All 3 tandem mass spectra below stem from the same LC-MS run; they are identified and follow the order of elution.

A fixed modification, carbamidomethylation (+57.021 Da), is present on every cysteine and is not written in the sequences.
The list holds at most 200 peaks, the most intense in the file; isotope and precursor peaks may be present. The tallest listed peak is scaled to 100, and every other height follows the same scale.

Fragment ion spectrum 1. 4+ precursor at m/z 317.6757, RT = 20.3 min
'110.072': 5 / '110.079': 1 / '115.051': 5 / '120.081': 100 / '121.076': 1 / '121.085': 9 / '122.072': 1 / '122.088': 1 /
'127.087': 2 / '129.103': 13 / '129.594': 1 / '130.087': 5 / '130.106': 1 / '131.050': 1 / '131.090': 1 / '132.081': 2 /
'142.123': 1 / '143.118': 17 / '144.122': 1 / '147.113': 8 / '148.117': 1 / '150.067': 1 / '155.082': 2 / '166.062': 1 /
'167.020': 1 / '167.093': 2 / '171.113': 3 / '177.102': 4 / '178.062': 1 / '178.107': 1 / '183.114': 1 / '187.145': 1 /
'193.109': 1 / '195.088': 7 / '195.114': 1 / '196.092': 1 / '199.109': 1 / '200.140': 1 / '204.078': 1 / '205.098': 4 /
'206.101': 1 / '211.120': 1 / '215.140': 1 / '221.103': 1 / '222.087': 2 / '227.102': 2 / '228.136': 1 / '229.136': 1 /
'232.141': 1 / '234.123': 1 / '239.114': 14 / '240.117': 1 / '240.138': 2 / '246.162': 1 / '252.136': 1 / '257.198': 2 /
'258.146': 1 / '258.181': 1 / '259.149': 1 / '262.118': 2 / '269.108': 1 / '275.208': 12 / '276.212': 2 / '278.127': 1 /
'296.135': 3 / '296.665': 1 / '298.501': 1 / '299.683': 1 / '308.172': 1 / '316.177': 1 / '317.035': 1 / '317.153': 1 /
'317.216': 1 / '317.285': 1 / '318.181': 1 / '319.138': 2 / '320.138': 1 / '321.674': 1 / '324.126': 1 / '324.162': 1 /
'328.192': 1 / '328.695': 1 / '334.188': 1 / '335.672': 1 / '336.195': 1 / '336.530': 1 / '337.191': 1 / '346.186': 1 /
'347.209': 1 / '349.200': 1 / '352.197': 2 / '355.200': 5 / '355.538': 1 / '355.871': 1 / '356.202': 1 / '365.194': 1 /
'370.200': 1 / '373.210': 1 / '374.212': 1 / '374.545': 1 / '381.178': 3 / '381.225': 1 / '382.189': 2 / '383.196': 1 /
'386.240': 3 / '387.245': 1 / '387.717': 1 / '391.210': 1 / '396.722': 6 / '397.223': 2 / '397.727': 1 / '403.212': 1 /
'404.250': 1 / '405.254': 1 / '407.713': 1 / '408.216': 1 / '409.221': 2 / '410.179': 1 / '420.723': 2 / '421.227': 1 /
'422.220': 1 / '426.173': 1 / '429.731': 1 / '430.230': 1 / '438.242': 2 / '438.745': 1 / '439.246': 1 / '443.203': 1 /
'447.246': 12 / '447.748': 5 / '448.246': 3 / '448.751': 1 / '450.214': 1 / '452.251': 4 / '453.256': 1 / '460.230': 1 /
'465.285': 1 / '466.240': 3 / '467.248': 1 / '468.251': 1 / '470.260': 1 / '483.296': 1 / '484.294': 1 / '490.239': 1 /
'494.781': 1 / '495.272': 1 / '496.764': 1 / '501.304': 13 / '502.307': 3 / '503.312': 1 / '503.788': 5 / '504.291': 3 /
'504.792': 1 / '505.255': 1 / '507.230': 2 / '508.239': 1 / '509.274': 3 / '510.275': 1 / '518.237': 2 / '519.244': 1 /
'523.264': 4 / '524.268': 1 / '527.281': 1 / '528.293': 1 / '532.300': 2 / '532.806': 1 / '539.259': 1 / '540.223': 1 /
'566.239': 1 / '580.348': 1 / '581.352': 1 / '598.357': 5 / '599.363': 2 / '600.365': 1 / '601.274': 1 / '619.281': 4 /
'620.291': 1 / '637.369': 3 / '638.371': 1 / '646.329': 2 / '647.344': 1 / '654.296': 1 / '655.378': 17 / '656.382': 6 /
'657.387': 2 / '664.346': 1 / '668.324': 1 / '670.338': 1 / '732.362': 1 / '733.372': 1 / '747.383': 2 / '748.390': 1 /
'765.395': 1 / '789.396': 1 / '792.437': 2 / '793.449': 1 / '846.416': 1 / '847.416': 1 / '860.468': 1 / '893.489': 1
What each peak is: 120.081: immonium F | 143.118: internal GI-CO | 655.378: y6 | 239.114: internal TH | 129.103: y1-H2O | 501.304: y4 | 275.208: y2 | 447.246: y8++ | 121.085: immonium F 13C | 147.113: y1 | 195.088: internal HG | 656.382: y6 13C | 396.722: y7++ | 130.087: y1-NH3 | 447.748: y8++ 13C | 598.357: y5 | 110.072: immonium H | 115.051: internal GG | 355.200: y10+++ | 503.788: y9++ | 177.102: a2 | 452.251: internal PPEK | 205.098: b2 | 381.178: internal GPPE | 502.307: y4 13C | 386.240: y3-H2O | 504.291: y9++ 13C | 637.369: y6-H2O | 171.113: internal GI | 448.246: y8++ 13C2 | 296.135: internal THG | 127.087: internal GP-CO | 438.242: y8-H2O++ | 257.198: y2-H2O | 397.223: y7++ 13C | 409.221: internal GITH | 227.102: internal PE | 657.387: y6 13C2 | 262.118: b3 | 276.212: y2 13C | 155.082: internal GP | 532.300: y10++ | 599.363: y5 13C | 352.197: internal ITH | 167.093: internal HG-CO | 792.437: y7 | 221.103: internal TH-H2O | 580.348: y5-H2O | 404.250: y3 | 144.122: internal GI-CO 13C | 494.781: y9-H2O++ | 495.272: y9-NH3++ | 328.192: y6++ | 483.296: y4-H2O | 240.117: internal TH 13C | 334.188: internal ITH-H2O | 215.140: internal IT | 130.106: y1-H2O 13C | 278.127: internal THG-H2O | 187.145: internal IT-CO | 228.136: internal GGI | 374.212: y11+++ | 438.745: y8-H2O++ 13C | 211.120: internal TH-CO | 638.371: y6-H2O 13C | 504.792: y9++ 13C2 | 397.727: y7++ 13C2 | 532.806: y10++ 13C | 374.545: y11+++ 13C | 199.109: internal PE-CO | 670.338: b7 | 484.294: y4-H2O 13C | 503.312: y4 13C2 | 129.594: y2-NH3++ | 252.136: internal GPP | 258.146: internal EK | 387.245: y3-H2O 13C | 581.352: y5-H2O 13C | 387.717: y7-H2O++ | 335.672: b7++ | 336.195: y9+++ | 600.365: y5 13C2 | 453.256: internal PPEK 13C | 196.092: internal HG 13C | 234.123: a3 | 148.117: y1 13C | 448.751: y8++ 13C3 | 439.246: y8-H2O++ 13C2 | 206.101: b2 13C | 258.181: y2-NH3 | 893.489: y8 | 299.683: y5++ | 195.114: internal PP | 131.090: y1-NH3 13C | 122.088: immonium F 13C2 | 336.530: y9+++ 13C | 298.501: y8+++ | 328.695: y6++ 13C | 178.107: a2 13C | 405.254: y3 13C
Candidate peptides:
1. FGGITHGPPEKK (prob. 99%)
Precursor mass error: +1.3 ppm
Bond coverage: 11 of 11
Measured neutral mass: 1266.674 Da

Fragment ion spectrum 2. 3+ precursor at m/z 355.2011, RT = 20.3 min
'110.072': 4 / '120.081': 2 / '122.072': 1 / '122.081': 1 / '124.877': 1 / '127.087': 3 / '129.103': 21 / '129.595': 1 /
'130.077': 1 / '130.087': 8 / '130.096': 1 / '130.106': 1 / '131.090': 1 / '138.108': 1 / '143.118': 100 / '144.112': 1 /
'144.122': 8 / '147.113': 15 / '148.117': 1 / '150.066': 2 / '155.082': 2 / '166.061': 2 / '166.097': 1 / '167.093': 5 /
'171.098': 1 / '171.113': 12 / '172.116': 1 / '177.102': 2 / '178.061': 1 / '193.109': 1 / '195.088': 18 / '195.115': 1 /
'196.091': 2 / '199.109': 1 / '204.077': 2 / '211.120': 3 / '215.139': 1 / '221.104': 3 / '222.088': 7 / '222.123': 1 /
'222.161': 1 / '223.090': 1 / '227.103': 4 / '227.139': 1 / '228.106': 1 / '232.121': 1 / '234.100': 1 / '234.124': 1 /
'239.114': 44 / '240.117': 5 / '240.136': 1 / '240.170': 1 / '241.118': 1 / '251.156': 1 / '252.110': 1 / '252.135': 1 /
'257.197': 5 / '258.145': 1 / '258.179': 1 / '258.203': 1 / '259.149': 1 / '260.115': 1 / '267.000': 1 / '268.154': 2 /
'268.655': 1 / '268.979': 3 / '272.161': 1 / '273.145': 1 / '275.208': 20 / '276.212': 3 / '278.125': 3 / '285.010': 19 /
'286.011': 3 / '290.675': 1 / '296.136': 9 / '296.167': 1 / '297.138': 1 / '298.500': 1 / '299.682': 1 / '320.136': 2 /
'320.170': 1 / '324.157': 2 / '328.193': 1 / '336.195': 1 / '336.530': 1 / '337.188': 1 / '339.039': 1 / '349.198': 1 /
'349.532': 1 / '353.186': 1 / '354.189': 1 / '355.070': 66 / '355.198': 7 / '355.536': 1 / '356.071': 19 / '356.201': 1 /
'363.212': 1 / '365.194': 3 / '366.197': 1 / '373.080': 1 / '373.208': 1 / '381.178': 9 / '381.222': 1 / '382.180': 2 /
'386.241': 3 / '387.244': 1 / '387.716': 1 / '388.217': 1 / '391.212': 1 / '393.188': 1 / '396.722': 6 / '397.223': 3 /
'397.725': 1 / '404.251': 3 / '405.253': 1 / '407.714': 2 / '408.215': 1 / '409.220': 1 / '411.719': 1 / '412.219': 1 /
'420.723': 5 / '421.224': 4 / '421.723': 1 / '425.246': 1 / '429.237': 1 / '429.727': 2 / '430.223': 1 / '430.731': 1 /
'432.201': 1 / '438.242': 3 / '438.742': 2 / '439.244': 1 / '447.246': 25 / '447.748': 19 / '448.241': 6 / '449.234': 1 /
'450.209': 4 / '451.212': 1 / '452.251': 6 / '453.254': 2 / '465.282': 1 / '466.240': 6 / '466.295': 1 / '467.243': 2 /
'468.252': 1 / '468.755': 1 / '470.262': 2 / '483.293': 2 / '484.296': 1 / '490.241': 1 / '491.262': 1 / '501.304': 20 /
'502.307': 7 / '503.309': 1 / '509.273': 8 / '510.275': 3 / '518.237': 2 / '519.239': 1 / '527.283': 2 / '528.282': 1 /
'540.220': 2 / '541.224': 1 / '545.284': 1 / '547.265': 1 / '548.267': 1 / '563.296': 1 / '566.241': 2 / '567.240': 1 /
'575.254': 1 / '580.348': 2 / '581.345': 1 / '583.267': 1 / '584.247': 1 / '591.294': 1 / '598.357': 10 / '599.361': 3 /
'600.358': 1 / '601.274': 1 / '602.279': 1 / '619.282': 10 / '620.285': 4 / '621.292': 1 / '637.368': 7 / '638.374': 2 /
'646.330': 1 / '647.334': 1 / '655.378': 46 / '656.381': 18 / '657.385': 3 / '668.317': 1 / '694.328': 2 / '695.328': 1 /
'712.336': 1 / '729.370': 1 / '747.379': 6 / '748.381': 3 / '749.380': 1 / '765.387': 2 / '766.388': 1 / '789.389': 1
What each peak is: 143.118: a2 | 655.378: y6 | 239.114: internal TH | 447.246: y8++ | 129.103: y1-H2O | 275.208: y2 | 501.304: y4 | 447.748: y8++ 13C | 195.088: internal HG | 656.381: y6 13C | 147.113: y1 | 171.113: b2 | 598.357: y5 | 296.136: internal THG | 381.178: internal GPPE | 144.122: a2 13C | 130.087: y1-NH3 | 355.198: internal PEK | 502.307: y4 13C | 637.368: y6-H2O | 452.251: internal PPEK | 396.722: y7++ | 466.240: b5 | 240.117: internal TH 13C | 257.197: y2-H2O | 167.093: internal HG-CO | 110.072: immonium H | 227.103: internal PE | 397.223: y7++ 13C | 438.242: y8-H2O++ | 386.241: y3-H2O | 221.104: internal TH-H2O | 657.385: y6 13C2 | 276.212: y2 13C | 211.120: internal TH-CO | 599.361: y5 13C | 278.125: internal THG-H2O | 404.251: y3 | 127.087: internal GP-CO | 483.293: y4-H2O | 638.374: y6-H2O 13C | 580.348: y5-H2O | 324.157: internal PPE | 155.082: internal GP | 467.243: b5 13C | 196.091: internal HG 13C | 438.742: y8-H2O++ 13C | 382.180: internal GPPE 13C | 453.254: internal PPEK 13C | 349.198: precursor-H2O+++ | 356.201: internal PEK 13C | 328.193: y6++ | 789.389: b8 | 240.136: internal EK-H2O | 297.138: internal THG 13C | 409.220: internal ITHG | 503.309: y4 13C2 | 563.296: b6 | 252.135: internal GPP | 349.532: precursor-H2O+++ 13C | 272.161: b3 | 273.145: b6-H2O++ | 172.116: b2 13C | 298.500: y8+++ | 439.244: y8-H2O++ 13C2 | 393.188: internal THGP | 195.115: internal PP | 129.595: y2-NH3++ | 387.716: y7-H2O++ | 258.145: internal EK | 199.109: internal PE-CO | 484.296: y4-H2O 13C | 336.530: y9+++ 13C | 131.090: y1-NH3 13C | 337.188: internal PEK-H2O | 387.244: y3-H2O 13C | 391.212: b4-H2O | 258.203: y2-H2O 13C | 258.179: y2-NH3 | 336.195: y9+++ | 397.725: y7++ 13C2 | 215.139: internal IT | 299.682: y5++ | 148.117: y1 13C | 388.217: y7-H2O++ 13C | 228.106: internal PE 13C | 138.108: y2++ | 545.284: b6-H2O | 290.675: y5-H2O++ | 241.118: internal TH 13C2 | 405.253: y3 13C | 251.156: y4++
Candidate peptides:
1. GITHGPPEKK (prob. 99%)
Precursor mass error: -0.7 ppm
Bond coverage: 9 of 9
Measured neutral mass: 1062.581 Da

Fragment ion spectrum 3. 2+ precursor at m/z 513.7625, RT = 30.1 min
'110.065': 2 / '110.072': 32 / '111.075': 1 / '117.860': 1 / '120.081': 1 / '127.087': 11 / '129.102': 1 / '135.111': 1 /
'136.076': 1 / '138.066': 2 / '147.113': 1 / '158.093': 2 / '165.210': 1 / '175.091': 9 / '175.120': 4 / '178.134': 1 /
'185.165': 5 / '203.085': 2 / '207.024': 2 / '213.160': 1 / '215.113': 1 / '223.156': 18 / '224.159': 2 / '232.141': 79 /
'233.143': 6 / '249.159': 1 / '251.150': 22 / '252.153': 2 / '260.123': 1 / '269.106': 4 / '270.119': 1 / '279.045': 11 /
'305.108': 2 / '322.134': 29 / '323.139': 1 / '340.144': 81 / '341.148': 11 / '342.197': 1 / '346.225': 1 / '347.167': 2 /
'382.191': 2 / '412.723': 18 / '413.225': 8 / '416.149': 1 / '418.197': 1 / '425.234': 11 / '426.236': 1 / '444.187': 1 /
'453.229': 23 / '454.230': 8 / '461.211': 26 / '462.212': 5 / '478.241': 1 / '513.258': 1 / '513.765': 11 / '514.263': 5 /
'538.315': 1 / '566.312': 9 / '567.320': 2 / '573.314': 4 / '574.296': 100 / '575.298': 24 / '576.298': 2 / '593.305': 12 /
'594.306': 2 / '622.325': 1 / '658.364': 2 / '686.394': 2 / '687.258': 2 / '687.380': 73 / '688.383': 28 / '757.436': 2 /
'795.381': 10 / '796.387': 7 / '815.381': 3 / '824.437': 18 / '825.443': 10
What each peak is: 574.296: y5 | 340.144: b3 | 232.141: y2 | 687.380: y6 | 110.072: immonium H | 322.134: b3-H2O | 688.383: y6 13C | 461.211: y4 | 575.298: y5 13C | 453.229: b4 | 251.150: internal HI | 824.437: y7 | 223.156: internal HI-CO | 412.723: y7++ | 341.148: b3 13C | 425.234: a4 | 513.765: precursor++ | 825.443: y7 13C | 795.381: b7 | 566.312: b5 | 175.091: a2 | 413.225: y7++ 13C | 454.230: b4 13C | 796.387: b7 13C | 233.143: y2 13C | 462.212: y4 13C | 514.263: precursor++ 13C | 175.120: y1 | 269.106: internal MH | 567.320: b5 13C | 158.093: y1-NH3 | 224.159: internal HI-CO 13C | 203.085: b2 | 382.191: internal MHI | 252.153: internal HI 13C | 576.298: y5 13C2 | 347.167: y3 | 538.315: a5 | 418.197: b8-NH3++ | 444.187: y4-NH3 | 426.236: a4 13C | 478.241: y8++ | 323.139: b3-H2O 13C | 215.113: y2-NH3 | 111.075: immonium H 13C
Candidate peptides:
1. AMHILNN[+0.9840]GR (prob. 99%)
Precursor mass error: +2.7 ppm
Bond coverage: 8 of 8
Measured neutral mass: 1025.510 Da

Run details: The sample was sourced from Homo sapiens. Fragmented using HCD.